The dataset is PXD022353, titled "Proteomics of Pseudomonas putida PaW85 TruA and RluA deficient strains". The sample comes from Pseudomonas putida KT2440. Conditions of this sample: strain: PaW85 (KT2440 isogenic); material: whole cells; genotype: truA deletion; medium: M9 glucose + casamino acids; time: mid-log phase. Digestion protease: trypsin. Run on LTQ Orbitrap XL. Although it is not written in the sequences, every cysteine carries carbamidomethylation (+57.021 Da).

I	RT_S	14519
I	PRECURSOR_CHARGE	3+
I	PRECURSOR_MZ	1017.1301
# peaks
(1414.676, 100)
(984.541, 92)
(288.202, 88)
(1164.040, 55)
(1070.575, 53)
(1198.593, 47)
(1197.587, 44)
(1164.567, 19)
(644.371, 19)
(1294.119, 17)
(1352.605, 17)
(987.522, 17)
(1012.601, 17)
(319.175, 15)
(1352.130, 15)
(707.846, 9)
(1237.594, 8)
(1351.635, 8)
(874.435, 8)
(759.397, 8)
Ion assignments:
y2: 288.202
y6: 644.371
y7: 759.397
y8: 874.435
y9: 987.522
y13: 1414.676
y13++: 707.846
y21++: 1164.040
y22++: 1237.594
y24++: 1352.130
Shortlist: {"AAGFDNFN[Deamidated]MDLMHGLPDQSLDDALGDLR": "weak", "AAGFDNFNMDLMHGLPDQSLDDALGDLR at M+1": "very weak"}
The 1 Da shift has two readings: isotope or deamidation.
Observed mass: 3048.368 Da